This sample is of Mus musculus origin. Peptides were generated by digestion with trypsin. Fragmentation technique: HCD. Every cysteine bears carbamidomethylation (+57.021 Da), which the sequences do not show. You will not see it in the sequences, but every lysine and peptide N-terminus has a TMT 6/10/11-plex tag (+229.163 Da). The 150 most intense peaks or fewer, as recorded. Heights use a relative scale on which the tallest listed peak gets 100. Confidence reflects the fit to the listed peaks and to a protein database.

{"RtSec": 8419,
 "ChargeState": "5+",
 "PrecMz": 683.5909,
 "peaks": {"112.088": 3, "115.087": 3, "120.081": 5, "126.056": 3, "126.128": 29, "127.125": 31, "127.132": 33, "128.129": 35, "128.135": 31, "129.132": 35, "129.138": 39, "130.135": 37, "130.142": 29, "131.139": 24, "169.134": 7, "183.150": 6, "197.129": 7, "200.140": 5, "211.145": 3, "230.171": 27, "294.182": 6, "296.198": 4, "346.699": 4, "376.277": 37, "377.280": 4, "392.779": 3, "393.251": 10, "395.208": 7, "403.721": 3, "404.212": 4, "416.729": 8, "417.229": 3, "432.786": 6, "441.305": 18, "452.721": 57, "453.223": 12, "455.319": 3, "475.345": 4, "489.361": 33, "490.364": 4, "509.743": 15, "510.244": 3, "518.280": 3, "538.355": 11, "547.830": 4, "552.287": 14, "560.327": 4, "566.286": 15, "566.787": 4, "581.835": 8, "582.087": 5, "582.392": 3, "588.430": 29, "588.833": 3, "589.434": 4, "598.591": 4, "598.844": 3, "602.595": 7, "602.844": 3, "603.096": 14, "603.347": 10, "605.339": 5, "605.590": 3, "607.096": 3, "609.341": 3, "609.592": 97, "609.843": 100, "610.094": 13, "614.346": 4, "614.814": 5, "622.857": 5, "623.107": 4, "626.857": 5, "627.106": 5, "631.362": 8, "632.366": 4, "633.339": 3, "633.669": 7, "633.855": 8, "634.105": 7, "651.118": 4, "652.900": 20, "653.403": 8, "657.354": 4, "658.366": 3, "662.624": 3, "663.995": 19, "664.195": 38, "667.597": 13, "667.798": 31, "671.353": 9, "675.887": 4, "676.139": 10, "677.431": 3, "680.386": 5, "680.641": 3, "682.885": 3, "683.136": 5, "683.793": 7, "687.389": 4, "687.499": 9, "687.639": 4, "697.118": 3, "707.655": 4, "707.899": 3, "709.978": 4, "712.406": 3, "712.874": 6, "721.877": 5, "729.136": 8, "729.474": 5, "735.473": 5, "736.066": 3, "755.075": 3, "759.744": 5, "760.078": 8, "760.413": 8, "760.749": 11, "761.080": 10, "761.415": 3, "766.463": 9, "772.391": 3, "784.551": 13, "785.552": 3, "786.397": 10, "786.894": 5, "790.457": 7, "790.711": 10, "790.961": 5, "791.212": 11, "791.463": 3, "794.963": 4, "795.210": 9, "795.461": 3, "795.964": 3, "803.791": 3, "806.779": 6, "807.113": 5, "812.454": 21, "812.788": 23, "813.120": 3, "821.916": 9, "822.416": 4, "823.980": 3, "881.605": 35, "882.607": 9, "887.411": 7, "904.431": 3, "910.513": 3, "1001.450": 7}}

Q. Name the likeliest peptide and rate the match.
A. SSNRDDNLPLTEAVRPKT[Phospho]PPVVIK
Confidence: firm

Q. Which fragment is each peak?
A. y1 376.277; y2 489.361; y3 588.430; y4 687.499; y5 784.551; y5^2 392.779; y6 881.605; y6^2 441.305; b3 518.280; b5^2 395.208; b6 904.431; b6^2 452.721; b7^2 509.743; b8^2 566.286; b9^2 614.814; b10^2 671.353; b11^2 721.877; b12^2 786.397; b13^2 821.916; b15^3 633.339; y9-98^2 709.978; b4-17 657.354; b6-17 887.411; b7-17 1001.450; b11-18^2 712.874; prec-98^5 663.995; int. PPV 294.182; int. PVV 296.198; int. PPVV 393.251; immonium R-17 112.088; cleaved tag 230.171; reporter 126.128; reporter 127.125; reporter 127.132; reporter 128.129; reporter 128.135; reporter 129.132; reporter 129.138; reporter 130.135; reporter 130.142; reporter 131.139; y1+i 377.280; b6^2+i 453.223; y2+i 490.364; b7^2+i 510.244; b8^2+i 566.787; y3+i 589.434; prec-98^5+i 664.195; y5+i 785.552; b12^2+i 786.894; b13^2+i 822.416; y6+i 882.607